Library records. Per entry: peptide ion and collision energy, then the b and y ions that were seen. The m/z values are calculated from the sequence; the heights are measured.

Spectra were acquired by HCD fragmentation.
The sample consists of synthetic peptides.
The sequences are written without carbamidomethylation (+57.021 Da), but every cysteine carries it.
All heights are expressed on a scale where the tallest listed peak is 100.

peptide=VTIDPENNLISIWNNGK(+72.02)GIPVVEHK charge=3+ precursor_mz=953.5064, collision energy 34
147.113 / 13.6 "y1"
201.123 / 53.9 "b2"
207.111 / 38.6 "y3++"
284.172 / 24.4 "y2"
314.207 / 12.4 "b3"
413.214 / 10.9 "y3"
429.234 / 9.0 "b4"
512.283 / 19.0 "y4"
611.351 / 8.9 "y5"
708.404 / 100.0 "y6"
878.509 / 27.7 "y8"
1135.647 / 12.5 "y10"
1249.690 / 11.6 "y11"
1549.812 / 19.2 "y13"
1749.928 / 15.0 "y15"

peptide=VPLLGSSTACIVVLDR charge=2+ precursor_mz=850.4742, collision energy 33
175.119 / 31.5 "y1"
197.128 / 40.5 "b2"
290.146 / 3.4 "y2"
310.213 / 31.0 "b3"
403.230 / 7.5 "y3"
423.297 / 10.7 "b4"
480.318 / 2.3 "b5"
502.298 / 11.8 "y4"
601.367 / 7.3 "y5"
714.451 / 6.0 "y6"
752.414 / 2.1 "y14++"
800.940 / 10.7 "y15++"
874.482 / 12.8 "y7"
945.519 / 17.7 "y8"
1046.566 / 19.4 "y9"
1133.598 / 24.2 "y10"
1220.630 / 25.9 "y11"
1277.652 / 100.0 "y12"
1390.736 / 50.7 "y13"
1503.820 / 24.2 "y14"

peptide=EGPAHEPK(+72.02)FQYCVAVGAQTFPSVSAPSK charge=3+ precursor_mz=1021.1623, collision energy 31
147.113 / 8.3 "y1"
187.071 / 12.7 "b2"
234.145 / 19.0 "y2"
331.198 / 22.0 "y3"
338.187 / 8.3 "y7++"
355.161 / 6.6 "b4"
386.714 / 1.9 "y8++"
459.719 / 2.6 "b8++"
489.267 / 16.4 "y5"
533.254 / 1.8 "b9++"
597.283 / 18.6 "b10++"
621.263 / 9.1 "b6"
678.815 / 8.5 "b11++"
772.420 / 28.7 "y8"
773.417 / 9.3 "y16++"
853.433 / 1.5 "y17++"
918.432 / 2.4 "b8"
919.488 / 28.2 "y9"
921.928 / 8.1 "b16++"
1020.536 / 100.0 "y10"
1065.500 / 5.9 "b9"
1148.595 / 3.6 "y11"
1193.559 / 27.0 "b10"
1219.632 / 4.5 "y12"
1276.653 / 35.3 "y13"
1356.622 / 9.0 "b11"
1375.722 / 2.8 "y14"
1438.208 / 1.5 "y26++"
1446.759 / 7.9 "y15"

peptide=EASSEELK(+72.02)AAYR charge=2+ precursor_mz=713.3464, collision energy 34
175.119 / 34.0 "y1"
201.087 / 23.0 "b2"
288.119 / 5.7 "b3"
338.182 / 32.0 "y2"
375.151 / 3.1 "b4"
397.232 / 3.0 "y6++"
409.219 / 44.5 "y3"
480.257 / 100.0 "y4"
504.194 / 3.8 "b5"
680.373 / 97.1 "y5"
793.457 / 84.6 "y6"
922.499 / 93.8 "y7"
1051.542 / 54.2 "y8"
1138.574 / 53.5 "y9"
1225.606 / 61.0 "y10"
1296.643 / 3.8 "y11"

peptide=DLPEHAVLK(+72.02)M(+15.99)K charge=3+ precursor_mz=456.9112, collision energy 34
147.113 / 89.4 "y1"
229.118 / 56.1 "b2"
294.148 / 52.5 "y2"
457.760 / 100.0 "y7++"
494.264 / 49.9 "y3"
570.808 / 57.3 "y9++"
607.348 / 50.8 "y4"
706.417 / 47.0 "y5"
777.454 / 58.2 "y6"
914.513 / 27.6 "y7"